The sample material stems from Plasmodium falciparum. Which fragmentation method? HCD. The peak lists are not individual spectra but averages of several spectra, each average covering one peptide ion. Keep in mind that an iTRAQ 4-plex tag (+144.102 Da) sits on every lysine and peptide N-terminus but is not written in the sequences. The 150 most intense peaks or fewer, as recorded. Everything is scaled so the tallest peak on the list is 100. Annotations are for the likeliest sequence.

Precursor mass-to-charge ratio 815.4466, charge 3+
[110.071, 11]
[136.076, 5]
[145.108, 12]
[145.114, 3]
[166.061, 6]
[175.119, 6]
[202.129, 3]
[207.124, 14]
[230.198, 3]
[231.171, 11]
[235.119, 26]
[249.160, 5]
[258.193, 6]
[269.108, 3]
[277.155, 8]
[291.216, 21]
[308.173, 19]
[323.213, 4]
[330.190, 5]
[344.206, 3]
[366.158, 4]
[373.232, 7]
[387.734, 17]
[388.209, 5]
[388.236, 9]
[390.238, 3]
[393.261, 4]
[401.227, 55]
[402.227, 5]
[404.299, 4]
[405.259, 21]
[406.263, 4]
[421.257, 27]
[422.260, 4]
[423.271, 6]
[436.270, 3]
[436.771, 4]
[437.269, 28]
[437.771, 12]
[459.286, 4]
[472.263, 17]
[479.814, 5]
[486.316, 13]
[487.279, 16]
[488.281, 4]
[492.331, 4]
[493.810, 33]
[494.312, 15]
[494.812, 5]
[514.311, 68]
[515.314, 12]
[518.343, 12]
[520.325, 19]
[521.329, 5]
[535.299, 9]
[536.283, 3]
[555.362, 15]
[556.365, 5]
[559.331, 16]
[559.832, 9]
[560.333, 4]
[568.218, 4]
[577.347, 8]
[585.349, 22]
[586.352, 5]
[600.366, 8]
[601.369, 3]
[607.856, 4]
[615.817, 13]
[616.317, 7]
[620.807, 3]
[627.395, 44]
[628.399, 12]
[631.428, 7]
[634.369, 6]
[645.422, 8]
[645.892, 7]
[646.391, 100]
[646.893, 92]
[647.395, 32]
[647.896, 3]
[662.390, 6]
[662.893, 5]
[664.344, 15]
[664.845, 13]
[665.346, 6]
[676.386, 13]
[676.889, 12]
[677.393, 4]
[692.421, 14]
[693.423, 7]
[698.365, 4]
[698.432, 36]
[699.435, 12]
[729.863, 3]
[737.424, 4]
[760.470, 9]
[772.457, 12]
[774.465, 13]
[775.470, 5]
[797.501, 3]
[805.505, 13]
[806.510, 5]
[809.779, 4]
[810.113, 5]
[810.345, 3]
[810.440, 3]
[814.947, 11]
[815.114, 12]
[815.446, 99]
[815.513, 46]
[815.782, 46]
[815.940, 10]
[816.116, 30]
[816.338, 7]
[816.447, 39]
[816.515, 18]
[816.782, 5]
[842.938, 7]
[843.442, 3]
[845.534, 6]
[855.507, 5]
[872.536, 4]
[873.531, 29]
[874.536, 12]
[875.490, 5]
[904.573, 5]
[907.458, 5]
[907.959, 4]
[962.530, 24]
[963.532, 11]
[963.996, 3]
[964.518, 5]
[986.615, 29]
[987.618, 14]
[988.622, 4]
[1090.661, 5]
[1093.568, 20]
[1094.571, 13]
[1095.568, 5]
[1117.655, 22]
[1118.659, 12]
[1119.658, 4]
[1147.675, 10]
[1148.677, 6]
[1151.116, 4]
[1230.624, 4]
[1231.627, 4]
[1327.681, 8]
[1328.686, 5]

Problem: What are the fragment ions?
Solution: y1 291.216; y2 405.259; y3 518.343; y4 631.428; y5 760.470; y6 875.490; y7 962.530; y8 1093.568; y9 1230.624; y9^2 615.817; y10 1327.681; y10^2 664.344; y11^2 729.863; b1 258.193; b3 645.422; b3^2 323.213; b4 774.465; b4^2 387.734; b5 873.531; b5^2 437.269; b6 986.615; b6^2 493.810; b7 1117.655; b7^2 559.331; b8^2 607.856; b9^2 676.386; b12^2 842.938; b13^2 907.458; b14^2 963.996; a1 230.198; a5 845.534; precursor-NH3^3 809.779; precursor^3 815.446; int VIM 344.206; int MPH 366.158; int PHMSD 568.218; imm. H 110.071; intact tag 145.108; b4^2 isotope 388.236; y2 isotope 406.263; b5^2 isotope 437.771; b6^2 isotope 494.312; b6^2 2nd isotope 494.812; b7^2 isotope 559.832; b7^2 2nd isotope 560.333; y9^2 isotope 616.317; y10^2 isotope 664.845; y10^2 2nd isotope 665.346; b9^2 isotope 676.889; b9^2 2nd isotope 677.393; b4 isotope 775.470; precursor-NH3^3 isotope 810.113; precursor-NH3^3 2nd isotope 810.440; precursor^3 isotope 815.782; precursor^3 2nd isotope 816.116; precursor^3 3rd isotope 816.447; b12^2 isotope 843.442; b5 isotope 874.536; b13^2 isotope 907.959; y7 isotope 963.532; b6 isotope 987.618; b6 2nd isotope 988.622; y8 isotope 1094.571; y8 2nd isotope 1095.568; b7 isotope 1118.659; b7 2nd isotope 1119.658; y9 isotope 1231.627; y10 isotope 1328.686

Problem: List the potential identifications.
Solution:
* IKDEVIMPHMSDELINK	99%

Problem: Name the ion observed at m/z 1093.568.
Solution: It is y8 at m/z 1093.568: the last 8 residues (MSDELINK), charge 1+.

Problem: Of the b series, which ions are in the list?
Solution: b1, b3, b4, b5, b6, b7, b8, b9, b12, b13 and b14.

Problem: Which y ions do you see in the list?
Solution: y1, y2, y3, y4, y5, y6, y7, y8, y9, y10 and y11.